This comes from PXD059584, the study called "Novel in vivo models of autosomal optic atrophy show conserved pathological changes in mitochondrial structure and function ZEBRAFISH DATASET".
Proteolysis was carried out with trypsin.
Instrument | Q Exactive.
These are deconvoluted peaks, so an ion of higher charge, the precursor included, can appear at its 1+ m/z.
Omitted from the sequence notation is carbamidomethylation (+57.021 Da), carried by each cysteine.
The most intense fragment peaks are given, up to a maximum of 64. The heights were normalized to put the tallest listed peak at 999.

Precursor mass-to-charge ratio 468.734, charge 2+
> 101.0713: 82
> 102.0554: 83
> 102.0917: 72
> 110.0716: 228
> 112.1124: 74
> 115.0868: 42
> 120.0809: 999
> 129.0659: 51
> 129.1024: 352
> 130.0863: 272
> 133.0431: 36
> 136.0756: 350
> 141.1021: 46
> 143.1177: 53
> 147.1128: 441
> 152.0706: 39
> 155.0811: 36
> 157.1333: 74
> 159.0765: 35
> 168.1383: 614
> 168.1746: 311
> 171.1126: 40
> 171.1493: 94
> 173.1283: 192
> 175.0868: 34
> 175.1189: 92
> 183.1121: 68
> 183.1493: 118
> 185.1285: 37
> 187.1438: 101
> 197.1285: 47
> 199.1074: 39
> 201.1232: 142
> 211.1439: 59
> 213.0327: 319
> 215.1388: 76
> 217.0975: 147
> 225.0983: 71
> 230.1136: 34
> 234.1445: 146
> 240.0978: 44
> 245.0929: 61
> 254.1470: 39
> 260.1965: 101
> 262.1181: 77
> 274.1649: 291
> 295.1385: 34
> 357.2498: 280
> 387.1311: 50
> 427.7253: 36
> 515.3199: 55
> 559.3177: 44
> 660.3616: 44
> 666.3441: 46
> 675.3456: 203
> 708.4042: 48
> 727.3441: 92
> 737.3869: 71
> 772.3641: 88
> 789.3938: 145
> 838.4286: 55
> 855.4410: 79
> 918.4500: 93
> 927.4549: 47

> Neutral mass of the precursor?
935.453 Da, found by subtracting 1.00728 from the m/z and multiplying the difference by 2.

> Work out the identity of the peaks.
147.1128 (y1), 260.1965 (y2), 357.2498 (y3), 515.3199 (y5), 675.3456 (y6), 789.3938 (y7), 262.1181 (b2), 129.1024 (y1-H2O), 130.0863 (y1-NH3), 772.3641 (y7-NH3), 245.0929 (b2-NH3), 120.0809 (immonium F), 133.0431 (immonium C(cam))

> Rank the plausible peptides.
1. FNCGTPLK: 99%